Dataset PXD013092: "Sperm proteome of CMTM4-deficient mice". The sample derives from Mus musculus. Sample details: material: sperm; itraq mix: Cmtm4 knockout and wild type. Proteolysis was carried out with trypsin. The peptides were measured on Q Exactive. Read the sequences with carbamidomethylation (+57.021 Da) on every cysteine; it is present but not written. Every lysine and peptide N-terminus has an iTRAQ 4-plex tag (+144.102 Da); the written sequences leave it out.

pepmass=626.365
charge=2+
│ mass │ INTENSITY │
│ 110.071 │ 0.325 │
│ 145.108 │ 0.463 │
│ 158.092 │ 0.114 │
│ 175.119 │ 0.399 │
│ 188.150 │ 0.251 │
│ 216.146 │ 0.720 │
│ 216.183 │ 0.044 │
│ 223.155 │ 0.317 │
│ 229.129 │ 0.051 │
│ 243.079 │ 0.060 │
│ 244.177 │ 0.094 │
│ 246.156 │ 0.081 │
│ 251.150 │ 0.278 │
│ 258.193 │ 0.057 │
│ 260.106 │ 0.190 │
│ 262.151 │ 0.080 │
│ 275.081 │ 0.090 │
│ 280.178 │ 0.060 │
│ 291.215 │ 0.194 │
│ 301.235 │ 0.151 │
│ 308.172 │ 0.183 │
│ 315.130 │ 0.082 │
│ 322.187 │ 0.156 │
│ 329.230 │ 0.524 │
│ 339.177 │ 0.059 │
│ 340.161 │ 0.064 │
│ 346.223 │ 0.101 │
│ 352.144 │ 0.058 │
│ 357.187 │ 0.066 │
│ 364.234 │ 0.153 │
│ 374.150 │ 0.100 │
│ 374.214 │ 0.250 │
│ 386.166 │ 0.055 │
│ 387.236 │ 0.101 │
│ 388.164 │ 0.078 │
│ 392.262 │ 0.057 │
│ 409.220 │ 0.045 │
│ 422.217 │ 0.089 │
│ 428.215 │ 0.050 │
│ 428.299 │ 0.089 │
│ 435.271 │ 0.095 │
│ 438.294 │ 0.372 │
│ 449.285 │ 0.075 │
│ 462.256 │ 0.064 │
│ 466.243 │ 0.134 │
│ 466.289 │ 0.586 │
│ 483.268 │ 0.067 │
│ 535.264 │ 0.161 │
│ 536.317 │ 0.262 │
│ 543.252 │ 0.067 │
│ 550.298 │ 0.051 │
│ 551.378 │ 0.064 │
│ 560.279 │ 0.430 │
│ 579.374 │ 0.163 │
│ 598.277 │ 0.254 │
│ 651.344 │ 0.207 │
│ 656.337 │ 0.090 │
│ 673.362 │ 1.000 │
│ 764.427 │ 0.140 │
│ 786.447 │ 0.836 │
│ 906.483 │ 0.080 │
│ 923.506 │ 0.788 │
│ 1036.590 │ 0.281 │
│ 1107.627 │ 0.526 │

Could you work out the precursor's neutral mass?
Computed: 1250.715 Da. Method: (m/z − 1.00728) × 2.

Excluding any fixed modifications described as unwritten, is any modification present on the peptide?
No, none to report.

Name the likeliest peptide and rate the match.
1) AIHIIGEQAR | confident, 99%

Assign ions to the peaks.
imm. H (110.07), intact tag (145.11), y1-NH3 (158.09), y1 (175.12), a1 (188.15), b1 (216.15), int IH-CO (223.16), y2-NH3 (229.13), y2 (246.16), int IH (251.15), a2 (301.24), int GEQ (315.13), b2 (329.23), y3-NH3 (357.19), int IHI (364.23), y3 (374.21), int GEQA (386.17), int IGEQ (428.22), a3 (438.29), y8²⁺ (462.26), b3 (466.29), y5-NH3 (543.25), a4 (551.38), y5 (560.28), b4 (579.37), y6-NH3 (656.34), y6 (673.36), y7 (786.45), y8-NH3 (906.48), y8 (923.51), y9 (1036.59)

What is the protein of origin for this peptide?
Sperm-associated antigen 16 protein (Spag16, Q8K450), residues 73 to 82.

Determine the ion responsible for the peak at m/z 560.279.
m/z 560.279 corresponds to y5, i.e. the last 5 residues (GEQAR), charge 1+.